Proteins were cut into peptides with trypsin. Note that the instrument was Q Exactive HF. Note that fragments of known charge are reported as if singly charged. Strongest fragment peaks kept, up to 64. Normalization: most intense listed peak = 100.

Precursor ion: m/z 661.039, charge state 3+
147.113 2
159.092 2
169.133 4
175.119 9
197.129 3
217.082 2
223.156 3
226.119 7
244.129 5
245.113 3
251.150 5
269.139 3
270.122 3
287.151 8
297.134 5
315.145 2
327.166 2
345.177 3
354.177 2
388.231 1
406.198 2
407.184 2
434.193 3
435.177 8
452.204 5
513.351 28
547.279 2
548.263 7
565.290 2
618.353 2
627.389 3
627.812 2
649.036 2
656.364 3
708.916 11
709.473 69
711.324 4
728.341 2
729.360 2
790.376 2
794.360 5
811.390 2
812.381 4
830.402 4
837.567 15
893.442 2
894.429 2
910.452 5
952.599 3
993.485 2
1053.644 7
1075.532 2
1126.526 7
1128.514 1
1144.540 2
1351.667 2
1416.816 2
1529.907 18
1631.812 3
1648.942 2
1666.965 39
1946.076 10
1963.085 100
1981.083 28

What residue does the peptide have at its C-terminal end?
Arginine, written R.

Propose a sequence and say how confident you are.
QWHLYTVTDKPVPIKR
Conf.: 99%
Next best: nothing close

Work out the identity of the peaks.
imm. W 159.092
int(PV-CO) 169.133
y1 175.119
int(PV) 197.129
int(TD) 217.082
int(HL-CO) 223.156
int(DK) 244.129
int(HL) 251.150
a2 287.151
b2-H2O 297.134
b2 315.145
int(TDK-H2O) 327.166
int(TDK) 345.177
b6-H2O^2+ 406.198
b3-H2O 434.193
b3-NH3 435.177
b3 452.204
y4 513.351
b4-H2O 547.279
b4-NH3 548.263
b4 565.290
y15^3+ 618.353
y11^2+ 627.389
b10-H2O^2+ 627.812
y12^2+ 708.916
y6 709.473
b5-NH3 711.324
b6-H2O 811.390
b6-NH3 812.381
y7 837.567
b7-H2O 910.452
y8 952.599
y9 1053.644
b9-H2O 1126.526
b9 1144.540
b11-H2O 1351.667
y12 1416.816
y13 1529.907
y14-H2O 1648.942
y14 1666.965